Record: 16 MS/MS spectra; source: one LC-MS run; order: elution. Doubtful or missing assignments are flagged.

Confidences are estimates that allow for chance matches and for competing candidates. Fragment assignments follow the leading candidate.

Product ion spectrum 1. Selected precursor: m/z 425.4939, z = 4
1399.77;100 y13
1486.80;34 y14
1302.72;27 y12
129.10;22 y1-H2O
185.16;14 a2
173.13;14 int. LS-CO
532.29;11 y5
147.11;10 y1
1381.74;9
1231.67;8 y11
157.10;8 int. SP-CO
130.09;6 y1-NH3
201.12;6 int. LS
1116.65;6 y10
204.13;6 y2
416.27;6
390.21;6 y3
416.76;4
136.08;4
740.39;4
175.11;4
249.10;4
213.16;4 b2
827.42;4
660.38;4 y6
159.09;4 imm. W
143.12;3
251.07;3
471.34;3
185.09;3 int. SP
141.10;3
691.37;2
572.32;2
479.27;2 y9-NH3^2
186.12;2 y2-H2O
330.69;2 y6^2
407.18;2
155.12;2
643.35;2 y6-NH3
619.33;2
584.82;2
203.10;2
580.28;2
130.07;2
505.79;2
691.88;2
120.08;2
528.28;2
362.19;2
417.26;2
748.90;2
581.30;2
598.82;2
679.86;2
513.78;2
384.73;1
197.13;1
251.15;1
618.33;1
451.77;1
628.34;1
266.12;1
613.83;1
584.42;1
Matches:
1) VLSPADK[Methyl]TNVKAAWGK, probability 80%

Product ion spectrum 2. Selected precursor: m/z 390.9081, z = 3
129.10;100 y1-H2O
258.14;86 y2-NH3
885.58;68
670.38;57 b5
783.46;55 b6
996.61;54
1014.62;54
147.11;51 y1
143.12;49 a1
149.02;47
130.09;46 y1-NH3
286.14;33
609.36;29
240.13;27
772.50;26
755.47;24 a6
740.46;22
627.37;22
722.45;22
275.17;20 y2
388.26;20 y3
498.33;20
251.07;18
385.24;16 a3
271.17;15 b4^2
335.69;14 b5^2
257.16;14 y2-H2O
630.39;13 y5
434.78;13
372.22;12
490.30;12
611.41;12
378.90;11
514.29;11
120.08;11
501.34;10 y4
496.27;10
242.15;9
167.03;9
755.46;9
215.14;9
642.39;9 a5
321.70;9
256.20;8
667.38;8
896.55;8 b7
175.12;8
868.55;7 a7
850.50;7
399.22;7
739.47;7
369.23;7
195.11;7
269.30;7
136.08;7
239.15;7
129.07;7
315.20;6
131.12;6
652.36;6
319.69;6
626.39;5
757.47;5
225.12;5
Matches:
1) K[Acetyl]ELKELIQK, probability 45%
2) KELK[Acetyl]ELIQK, probability 40%
These differ only in where the modification sits.

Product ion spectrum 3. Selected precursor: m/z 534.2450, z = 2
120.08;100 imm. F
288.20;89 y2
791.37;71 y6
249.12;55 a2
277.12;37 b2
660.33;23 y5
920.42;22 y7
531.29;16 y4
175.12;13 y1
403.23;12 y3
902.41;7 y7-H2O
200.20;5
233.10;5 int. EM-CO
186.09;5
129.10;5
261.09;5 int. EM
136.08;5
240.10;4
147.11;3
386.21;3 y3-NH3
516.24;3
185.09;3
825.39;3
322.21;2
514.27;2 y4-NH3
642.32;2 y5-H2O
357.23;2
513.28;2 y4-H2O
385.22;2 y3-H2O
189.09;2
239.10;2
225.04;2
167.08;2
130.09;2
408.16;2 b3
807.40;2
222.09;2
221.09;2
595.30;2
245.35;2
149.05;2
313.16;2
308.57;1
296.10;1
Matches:
1) FEMEQN[Deamidated]LR, probability 99%

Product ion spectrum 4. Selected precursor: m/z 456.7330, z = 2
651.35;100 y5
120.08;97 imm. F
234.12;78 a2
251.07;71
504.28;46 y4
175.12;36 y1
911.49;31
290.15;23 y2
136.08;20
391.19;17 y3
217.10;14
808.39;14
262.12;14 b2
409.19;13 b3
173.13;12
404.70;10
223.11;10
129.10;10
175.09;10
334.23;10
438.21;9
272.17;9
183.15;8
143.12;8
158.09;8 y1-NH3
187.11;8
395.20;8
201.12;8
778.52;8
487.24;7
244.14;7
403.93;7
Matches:
1) NFFLTN[Deamidated]R, probability 99%

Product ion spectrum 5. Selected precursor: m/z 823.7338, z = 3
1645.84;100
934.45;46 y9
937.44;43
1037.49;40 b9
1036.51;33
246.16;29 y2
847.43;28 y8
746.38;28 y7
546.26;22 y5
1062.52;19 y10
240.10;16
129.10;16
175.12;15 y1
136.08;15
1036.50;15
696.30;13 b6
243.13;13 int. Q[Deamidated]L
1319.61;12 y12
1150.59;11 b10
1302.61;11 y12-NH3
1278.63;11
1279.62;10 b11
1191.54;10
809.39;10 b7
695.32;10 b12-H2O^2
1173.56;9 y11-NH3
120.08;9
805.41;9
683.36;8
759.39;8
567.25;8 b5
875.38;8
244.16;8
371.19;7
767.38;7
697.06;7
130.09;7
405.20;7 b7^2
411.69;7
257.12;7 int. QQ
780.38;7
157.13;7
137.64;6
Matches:
1) HETAQQ[Deamidated]LEVLEQQSTSLGQDAR, probability 70%
2) HETAQQLEVLEQ[Deamidated]QSTSLGQDAR, probability 10%
3) HETAQ[Deamidated]QLEVLEQQSTSLGQDAR, probability 10%
These differ only in where the modification sits.

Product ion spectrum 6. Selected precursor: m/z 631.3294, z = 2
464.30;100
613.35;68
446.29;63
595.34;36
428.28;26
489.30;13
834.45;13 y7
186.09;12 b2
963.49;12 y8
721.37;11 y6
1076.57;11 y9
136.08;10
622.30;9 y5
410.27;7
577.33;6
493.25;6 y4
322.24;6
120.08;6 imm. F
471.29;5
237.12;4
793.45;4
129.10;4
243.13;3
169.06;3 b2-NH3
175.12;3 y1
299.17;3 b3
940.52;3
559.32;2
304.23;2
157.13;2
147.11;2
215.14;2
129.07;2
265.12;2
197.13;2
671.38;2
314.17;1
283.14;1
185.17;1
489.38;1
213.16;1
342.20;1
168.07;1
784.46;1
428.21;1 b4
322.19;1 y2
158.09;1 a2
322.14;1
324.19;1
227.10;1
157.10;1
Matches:
1) GQLQ[Deamidated]LVEGNFR, probability 99%

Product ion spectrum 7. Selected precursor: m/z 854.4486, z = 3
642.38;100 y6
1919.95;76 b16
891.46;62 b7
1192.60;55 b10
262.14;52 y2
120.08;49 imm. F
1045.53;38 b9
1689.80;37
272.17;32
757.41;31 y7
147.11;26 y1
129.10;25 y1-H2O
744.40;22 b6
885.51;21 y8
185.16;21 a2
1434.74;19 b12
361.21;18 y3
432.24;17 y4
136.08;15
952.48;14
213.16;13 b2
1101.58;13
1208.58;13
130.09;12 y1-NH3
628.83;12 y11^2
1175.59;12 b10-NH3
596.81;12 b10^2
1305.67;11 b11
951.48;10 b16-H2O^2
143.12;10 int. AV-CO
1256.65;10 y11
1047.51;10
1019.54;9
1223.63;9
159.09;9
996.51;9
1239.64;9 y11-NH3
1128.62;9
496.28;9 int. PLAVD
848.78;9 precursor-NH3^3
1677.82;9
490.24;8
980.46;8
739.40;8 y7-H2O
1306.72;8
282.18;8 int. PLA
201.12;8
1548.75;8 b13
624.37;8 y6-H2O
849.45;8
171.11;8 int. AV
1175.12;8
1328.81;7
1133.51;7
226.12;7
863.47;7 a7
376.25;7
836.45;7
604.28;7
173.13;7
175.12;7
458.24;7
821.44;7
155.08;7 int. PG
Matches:
1) VLMEK[Methyl]EFPGFLENQKDPLAVDK, probability 55%
2) VLME[Methyl]KEFPGFLENQKDPLAVDK, probability 15%
3) VLMEKE[Methyl]FPGFLENQKDPLAVDK, probability 15%
These differ only in where the modification sits.

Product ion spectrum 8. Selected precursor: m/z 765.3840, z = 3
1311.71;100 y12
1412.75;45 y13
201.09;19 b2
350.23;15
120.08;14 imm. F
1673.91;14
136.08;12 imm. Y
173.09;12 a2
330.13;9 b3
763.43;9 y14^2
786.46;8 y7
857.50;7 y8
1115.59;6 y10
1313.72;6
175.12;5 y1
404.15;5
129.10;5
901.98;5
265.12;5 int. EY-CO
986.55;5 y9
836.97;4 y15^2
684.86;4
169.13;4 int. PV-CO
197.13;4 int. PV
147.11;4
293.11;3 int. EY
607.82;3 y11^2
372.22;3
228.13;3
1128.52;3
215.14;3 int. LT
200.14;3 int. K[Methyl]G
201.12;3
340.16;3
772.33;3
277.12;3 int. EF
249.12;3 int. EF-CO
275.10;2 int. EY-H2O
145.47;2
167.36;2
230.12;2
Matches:
1) AEEYEFLTPVEEAPK[Methyl]GMLAR, probability 80%

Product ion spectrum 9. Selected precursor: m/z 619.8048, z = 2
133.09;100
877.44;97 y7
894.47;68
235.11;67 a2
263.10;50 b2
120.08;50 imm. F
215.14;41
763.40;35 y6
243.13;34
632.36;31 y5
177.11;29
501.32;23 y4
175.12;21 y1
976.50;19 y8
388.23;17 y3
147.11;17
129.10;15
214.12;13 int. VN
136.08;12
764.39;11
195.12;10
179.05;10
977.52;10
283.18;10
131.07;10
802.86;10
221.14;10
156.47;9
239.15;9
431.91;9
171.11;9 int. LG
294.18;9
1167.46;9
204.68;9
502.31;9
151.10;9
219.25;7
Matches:
1) DFVNMMLGK[Formyl]R, probability 90%

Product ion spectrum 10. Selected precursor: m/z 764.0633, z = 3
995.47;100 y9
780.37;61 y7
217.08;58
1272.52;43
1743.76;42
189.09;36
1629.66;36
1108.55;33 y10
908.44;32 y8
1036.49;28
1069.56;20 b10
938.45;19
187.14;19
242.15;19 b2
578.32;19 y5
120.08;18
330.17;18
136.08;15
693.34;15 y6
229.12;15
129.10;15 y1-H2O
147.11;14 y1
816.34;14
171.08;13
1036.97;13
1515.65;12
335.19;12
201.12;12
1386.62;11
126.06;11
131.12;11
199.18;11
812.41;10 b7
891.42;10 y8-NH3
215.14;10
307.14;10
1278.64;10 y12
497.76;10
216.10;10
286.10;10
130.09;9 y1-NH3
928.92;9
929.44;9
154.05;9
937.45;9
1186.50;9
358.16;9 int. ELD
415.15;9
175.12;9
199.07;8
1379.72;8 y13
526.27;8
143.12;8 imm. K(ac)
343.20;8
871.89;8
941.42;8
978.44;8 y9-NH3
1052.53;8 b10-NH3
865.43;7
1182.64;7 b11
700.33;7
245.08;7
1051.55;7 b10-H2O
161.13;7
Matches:
1) LQVELDNVTGLLSQSDSK[Acetyl]SSK, probability 90%

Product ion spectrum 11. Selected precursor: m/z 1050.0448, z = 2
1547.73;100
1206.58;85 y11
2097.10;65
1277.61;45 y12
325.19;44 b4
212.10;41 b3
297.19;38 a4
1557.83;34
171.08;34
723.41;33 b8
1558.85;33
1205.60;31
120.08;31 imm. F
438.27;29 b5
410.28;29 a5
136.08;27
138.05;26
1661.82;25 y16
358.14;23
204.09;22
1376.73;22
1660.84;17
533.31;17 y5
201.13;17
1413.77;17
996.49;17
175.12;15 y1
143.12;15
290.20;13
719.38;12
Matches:
1) PGGLLLGDVAPNFEAN[Deamidated]TTVGR, probability 85%

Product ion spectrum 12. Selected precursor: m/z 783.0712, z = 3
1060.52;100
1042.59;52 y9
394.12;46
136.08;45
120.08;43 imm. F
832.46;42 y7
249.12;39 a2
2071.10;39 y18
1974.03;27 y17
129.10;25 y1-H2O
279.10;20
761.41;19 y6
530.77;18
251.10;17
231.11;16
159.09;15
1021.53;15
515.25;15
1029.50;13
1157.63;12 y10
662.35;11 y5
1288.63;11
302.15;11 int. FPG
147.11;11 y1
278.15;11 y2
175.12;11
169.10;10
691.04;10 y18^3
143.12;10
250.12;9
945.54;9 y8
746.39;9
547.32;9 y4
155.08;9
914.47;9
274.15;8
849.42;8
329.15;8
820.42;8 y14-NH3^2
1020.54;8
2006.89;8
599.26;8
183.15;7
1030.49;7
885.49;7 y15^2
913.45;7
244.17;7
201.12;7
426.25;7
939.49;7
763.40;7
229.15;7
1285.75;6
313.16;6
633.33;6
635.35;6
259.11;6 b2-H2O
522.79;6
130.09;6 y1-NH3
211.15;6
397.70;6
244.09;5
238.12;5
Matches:
1) EFPGFLENQKDPLAVDK[Formyl]IMK, probability 90%

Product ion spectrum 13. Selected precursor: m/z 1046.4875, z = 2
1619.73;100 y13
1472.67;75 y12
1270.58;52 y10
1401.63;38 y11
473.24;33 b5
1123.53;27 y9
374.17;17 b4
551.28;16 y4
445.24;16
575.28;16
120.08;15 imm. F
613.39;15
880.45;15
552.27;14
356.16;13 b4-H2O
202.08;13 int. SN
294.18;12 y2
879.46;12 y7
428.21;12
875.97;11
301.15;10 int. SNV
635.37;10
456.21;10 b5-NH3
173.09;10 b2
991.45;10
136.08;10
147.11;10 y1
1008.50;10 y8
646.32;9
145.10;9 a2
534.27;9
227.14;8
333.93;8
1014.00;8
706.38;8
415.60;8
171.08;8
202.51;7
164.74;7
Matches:
1) ATSNVFAMFDQ[Deamidated]SQIQEFK, probability 70%
2) ATSNVFAMFDQSQ[Deamidated]IQEFK, probability 20%
3) ATSNVFAMFDQSQIQ[Deamidated]EFK, probability 10%
These differ only in where the modification sits.

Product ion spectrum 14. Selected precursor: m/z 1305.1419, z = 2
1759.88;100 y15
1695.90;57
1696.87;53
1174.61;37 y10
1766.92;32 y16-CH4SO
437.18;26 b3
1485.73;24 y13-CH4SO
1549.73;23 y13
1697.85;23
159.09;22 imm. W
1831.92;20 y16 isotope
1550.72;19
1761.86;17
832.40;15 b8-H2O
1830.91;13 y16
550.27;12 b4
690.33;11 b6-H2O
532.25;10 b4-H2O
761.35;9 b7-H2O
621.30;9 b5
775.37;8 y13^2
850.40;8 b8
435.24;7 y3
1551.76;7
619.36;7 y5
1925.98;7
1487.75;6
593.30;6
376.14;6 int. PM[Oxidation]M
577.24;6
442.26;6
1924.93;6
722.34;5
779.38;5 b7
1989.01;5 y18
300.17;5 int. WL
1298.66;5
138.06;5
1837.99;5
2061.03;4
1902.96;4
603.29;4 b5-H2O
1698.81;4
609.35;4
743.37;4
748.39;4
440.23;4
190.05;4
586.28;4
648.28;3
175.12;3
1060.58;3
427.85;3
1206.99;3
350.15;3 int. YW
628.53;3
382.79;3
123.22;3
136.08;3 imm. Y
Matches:
1) SYWLASAAPLPM[Oxidation]MPLSEEAIRPY, probability 50%
2) SYWLASAAPLPMM[Oxidation]PLSEEAIRPY, probability 30%
3) SYWLASAAPLP[Oxidation]MMPLSEEAIRPY, probability 5%
These differ only in where the modification sits.

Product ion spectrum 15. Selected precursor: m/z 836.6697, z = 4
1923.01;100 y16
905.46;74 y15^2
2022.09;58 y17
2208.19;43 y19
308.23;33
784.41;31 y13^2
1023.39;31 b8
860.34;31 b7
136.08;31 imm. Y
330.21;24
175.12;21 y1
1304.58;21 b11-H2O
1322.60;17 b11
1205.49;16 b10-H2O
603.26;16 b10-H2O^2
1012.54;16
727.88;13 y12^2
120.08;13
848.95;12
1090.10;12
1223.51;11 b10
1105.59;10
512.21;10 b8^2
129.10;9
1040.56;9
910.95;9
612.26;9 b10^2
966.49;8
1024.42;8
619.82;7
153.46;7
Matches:
1) RMPC[Carbamidomethyl]AEDYLSVVLNQLC[Carbamidomethyl]VLHEK[Methyl]TPVSDR, probability 25%
2) RMPC[Carbamidomethyl]AEDYLSVVLNQLC[Carbamidomethyl]VLHE[Methyl]KTPVSDR, probability 5%
3) RMPC[Carbamidomethyl]AEDYLSVVLNQLC[Carbamidomethyl]VLHEKTPVSD[Methyl]R, probability 5%
These differ only in where the modification sits.

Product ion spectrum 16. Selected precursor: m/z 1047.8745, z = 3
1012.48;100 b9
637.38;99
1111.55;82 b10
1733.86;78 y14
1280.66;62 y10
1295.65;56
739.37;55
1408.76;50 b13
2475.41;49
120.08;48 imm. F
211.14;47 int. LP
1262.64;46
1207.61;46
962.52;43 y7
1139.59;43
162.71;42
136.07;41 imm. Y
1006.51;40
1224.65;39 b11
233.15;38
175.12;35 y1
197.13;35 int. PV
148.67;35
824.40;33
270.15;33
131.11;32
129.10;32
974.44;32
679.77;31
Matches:
1) SVHPYEVAEVIALPVEQGNFPYLQ[Deamidated]WVR, probability 75%

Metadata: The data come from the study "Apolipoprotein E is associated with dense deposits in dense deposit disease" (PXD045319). Organism of origin: Homo sapiens. The digest was prepared with trypsin.